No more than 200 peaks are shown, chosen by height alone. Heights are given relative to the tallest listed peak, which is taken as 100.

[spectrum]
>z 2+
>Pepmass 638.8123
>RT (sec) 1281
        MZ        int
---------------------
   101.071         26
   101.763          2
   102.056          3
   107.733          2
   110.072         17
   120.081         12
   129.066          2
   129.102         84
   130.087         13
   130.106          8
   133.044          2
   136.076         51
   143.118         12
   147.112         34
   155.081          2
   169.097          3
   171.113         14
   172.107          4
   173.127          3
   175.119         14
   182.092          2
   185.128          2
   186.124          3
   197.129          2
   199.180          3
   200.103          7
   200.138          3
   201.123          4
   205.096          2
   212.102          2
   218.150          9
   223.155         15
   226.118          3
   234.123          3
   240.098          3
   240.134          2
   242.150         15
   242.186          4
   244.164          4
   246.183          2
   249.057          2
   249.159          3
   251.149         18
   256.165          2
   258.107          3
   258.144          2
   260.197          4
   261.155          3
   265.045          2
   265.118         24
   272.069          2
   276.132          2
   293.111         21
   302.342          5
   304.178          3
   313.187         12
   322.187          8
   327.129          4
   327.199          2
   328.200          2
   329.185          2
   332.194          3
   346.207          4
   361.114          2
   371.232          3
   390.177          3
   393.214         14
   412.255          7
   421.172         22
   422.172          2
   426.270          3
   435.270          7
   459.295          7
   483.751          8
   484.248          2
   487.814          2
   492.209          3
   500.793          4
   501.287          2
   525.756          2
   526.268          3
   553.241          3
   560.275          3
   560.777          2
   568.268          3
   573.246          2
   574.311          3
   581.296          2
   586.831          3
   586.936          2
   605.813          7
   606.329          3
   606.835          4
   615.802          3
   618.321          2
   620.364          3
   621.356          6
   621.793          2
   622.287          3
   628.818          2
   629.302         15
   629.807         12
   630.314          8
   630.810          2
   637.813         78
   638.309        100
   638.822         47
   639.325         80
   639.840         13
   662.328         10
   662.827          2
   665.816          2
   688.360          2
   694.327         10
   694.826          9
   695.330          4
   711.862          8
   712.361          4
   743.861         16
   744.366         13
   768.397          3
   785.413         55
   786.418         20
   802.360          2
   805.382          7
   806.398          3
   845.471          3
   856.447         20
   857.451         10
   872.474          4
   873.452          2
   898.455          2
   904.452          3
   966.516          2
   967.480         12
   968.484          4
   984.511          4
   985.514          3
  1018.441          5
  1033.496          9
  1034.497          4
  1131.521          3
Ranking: {"YEQAPNDIQAK": "firm"}
Modifications: none | Molecular formula: C55H85N15O20 | Precursor error: +0.4 ppm | Intensity explained: 39% | Backbone bonds with an ion: 9 of 10 | Precursor neutral mass: 1275.610 Da
Ions assigned: {"129.102": "y1-H2O", "785.413": "y7", "136.076": "imm. Y", "147.112": "y1", "101.071": "imm. Q", "265.118": "a2", "421.172": "b3", "293.111": "b2", "786.418": "y7 13C", "856.447": "y8", "393.214": "y7++", "130.087": "y1-NH3", "967.480": "y9-NH3", "313.187": "int. IQA", "857.451": "y8 13C", "218.150": "y2", "130.106": "y1-H2O 13C", "483.751": "y9-H2O++", "459.295": "y4", "346.207": "y3", "327.129": "int. PND", "984.511": "y9", "201.123": "y2-NH3", "968.484": "y9-NH3 13C", "492.209": "b4", "568.268": "int. PNDIQ", "768.397": "y7-NH3", "985.514": "y9 13C", "102.056": "imm. E", "200.138": "y2-H2O", "574.311": "y5", "329.185": "y3-NH3", "422.172": "b3 13C", "688.360": "y6", "966.516": "y9-H2O", "328.200": "y3-H2O", "484.248": "y9-H2O++ 13C"}

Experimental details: The protease used was trypsin.